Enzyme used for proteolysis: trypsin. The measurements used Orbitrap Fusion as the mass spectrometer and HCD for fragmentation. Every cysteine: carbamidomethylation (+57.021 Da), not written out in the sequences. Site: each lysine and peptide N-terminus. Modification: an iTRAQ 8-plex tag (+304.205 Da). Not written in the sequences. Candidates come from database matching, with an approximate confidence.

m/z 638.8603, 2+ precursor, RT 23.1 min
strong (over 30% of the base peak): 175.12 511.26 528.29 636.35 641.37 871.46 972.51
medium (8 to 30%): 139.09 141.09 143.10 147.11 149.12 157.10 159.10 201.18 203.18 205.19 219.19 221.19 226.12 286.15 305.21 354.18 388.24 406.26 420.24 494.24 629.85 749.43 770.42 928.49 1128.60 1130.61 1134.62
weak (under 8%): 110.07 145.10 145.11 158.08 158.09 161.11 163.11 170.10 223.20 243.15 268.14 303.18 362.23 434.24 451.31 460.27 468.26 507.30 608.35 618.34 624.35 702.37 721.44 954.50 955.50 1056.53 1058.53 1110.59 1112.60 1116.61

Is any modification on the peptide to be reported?
The answer is no.

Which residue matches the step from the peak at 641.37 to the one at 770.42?
The match is glutamate (E): gap 129.05, residue mass 129.04.

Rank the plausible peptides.
TTELPQQR (confidence 0.99)

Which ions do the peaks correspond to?
175.12 y1+ | 303.18 y2+ | 528.29 y4+ | 641.37 y5+ | 770.42 y6+ | 871.46 y7+ | 406.26 b1+ | 507.30 b2+ | 636.35 b3+ | 749.43 b4+ | 158.09 y1-NH3+ | 286.15 y2-NH3+ | 511.26 y4-NH3+ | 624.35 y5-NH3+ | 618.34 b3-H2O+ | 608.35 a3+ | 721.44 a4+ | 629.85 parent-H2O++ | 354.18 internal PQQ